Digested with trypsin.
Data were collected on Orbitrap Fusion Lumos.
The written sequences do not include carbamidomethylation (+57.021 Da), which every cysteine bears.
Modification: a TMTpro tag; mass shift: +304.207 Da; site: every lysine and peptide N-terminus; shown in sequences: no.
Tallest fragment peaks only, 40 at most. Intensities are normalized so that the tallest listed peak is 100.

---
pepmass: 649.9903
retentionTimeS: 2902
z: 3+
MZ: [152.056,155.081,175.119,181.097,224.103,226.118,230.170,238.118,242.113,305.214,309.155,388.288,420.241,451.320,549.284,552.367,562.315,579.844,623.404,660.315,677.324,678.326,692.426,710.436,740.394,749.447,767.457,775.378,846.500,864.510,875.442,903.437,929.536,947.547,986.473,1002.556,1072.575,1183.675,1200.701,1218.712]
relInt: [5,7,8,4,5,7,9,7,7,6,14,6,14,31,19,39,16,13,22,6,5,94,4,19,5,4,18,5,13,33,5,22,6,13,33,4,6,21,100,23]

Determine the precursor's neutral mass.
By the relation M = (m/z − 1.00728) × 3, M is 1946.949 Da.

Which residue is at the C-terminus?
K (lysine).

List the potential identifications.
DEEPQT[Phospho]PGSATK - 99%

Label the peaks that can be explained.
m/z 451.32: y1
m/z 552.37: y2
m/z 623.40: y3
m/z 710.44: y4
m/z 767.46: y5
m/z 864.51: y6
m/z 420.24: b1
m/z 549.28: b2
m/z 678.33: b3
m/z 775.38: b4
m/z 903.44: b5
m/z 692.43: y4-H2O
m/z 749.45: y5-H2O
m/z 846.50: y6-H2O
m/z 947.55: y7-H3PO4
m/z 660.32: b3-H2O
m/z 986.47: b6-H3PO4
m/z 875.44: a5
m/z 155.08: internal PG
m/z 224.10: internal PGS-H2O
m/z 226.12: internal PQ
m/z 242.11: internal PGS
m/z 305.21: cleaved tag

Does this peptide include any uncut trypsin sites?
Zero missed sites.

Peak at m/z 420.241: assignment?
Peak m/z 420.241 -> b1: the first residue (D), charge 1+.

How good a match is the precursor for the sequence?
Referenced to the computed m/z of 649.9901, the error is +0.4 ppm.

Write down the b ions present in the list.
b1, b2, b3, b4 and b5.